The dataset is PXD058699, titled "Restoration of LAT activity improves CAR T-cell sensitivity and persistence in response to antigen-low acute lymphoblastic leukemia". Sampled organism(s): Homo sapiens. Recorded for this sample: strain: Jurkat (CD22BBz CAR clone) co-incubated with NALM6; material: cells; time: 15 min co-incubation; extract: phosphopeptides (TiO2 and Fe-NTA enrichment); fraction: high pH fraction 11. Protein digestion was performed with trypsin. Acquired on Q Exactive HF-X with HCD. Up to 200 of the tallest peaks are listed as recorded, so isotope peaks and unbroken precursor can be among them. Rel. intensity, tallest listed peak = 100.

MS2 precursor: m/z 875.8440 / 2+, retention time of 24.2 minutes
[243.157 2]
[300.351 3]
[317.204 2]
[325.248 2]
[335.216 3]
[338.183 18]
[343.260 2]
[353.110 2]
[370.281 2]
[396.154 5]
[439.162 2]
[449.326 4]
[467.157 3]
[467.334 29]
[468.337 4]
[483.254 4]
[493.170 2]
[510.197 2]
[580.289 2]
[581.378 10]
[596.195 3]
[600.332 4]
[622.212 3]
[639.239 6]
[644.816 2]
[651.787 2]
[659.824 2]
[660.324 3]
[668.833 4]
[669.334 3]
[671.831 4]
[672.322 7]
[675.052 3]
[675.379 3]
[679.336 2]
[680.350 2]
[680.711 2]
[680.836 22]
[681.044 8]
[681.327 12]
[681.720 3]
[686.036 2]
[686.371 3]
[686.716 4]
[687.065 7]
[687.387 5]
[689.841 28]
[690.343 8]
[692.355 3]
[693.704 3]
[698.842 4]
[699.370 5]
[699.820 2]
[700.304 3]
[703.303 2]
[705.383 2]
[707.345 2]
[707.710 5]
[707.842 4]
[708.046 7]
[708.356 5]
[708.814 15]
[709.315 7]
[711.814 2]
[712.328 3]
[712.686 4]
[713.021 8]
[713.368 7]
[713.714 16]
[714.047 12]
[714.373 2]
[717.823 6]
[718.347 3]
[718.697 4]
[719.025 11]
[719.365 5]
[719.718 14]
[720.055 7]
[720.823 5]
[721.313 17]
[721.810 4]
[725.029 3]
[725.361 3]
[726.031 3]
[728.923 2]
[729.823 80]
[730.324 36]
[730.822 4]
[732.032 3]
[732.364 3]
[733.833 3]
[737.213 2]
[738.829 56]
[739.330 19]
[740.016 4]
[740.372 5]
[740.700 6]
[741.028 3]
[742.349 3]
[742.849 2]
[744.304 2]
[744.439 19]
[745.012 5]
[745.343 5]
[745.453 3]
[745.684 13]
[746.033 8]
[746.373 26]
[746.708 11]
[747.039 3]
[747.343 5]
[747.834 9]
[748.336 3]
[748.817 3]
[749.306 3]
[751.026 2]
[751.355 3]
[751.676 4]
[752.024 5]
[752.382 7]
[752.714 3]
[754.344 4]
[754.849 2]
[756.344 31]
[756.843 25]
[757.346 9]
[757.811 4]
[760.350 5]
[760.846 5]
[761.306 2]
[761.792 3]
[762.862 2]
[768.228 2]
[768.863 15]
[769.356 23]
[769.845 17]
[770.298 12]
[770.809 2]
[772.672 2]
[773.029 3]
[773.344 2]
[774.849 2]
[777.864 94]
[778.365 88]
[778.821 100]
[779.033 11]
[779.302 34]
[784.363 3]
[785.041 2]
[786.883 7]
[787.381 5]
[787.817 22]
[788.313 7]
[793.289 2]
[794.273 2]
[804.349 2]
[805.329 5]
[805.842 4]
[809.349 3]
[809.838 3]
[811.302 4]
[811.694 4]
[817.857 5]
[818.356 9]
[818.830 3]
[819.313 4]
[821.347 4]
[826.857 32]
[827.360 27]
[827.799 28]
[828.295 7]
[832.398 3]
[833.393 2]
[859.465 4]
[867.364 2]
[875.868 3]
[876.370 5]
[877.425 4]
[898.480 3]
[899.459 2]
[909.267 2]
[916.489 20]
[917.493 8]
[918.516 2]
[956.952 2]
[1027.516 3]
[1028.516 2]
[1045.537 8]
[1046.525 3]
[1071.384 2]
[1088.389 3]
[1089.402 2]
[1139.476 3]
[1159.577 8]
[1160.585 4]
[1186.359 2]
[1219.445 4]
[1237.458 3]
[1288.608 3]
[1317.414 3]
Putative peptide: AS[+79.9663]GS[+79.9663]ENEGDYNPGR[+6.0201]K[+4.0251], probability 90%
Calculated monoisotopic mass: 1749.6642 Da
Mass error: +5.3 ppm
Explained intensity: 12%
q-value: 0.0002
Protein's organism: Homo sapiens
Measured neutral mass: 1749.673 Da
Order not fixed by the main ion series: A1-S4, G13-K15
Peak assignments:
mz,ion
370.281,y3 +GR[+6.0201]K[+4.0251]
467.334,y4 +P
581.378,y5 +N
744.439,y6 +Y
859.465,y7 +D
916.489,y8 +G
1045.537,y9 +E
1159.577,y10 +N
580.289,y10++
1288.608,y11 +E
644.816,y11++
449.326,y4-H2O
898.480,y8-H2O
899.459,y8-NH3
1027.516,y9-H2O
737.213,b7-H3PO4
909.267,b9-H3PO4
826.857,precursor-H3PO4++
468.337,y4 M+1
827.360,precursor-H3PO4++ M+1
917.493,y8 M+1
1028.516,y9-H2O M+1
1160.585,y10 M+1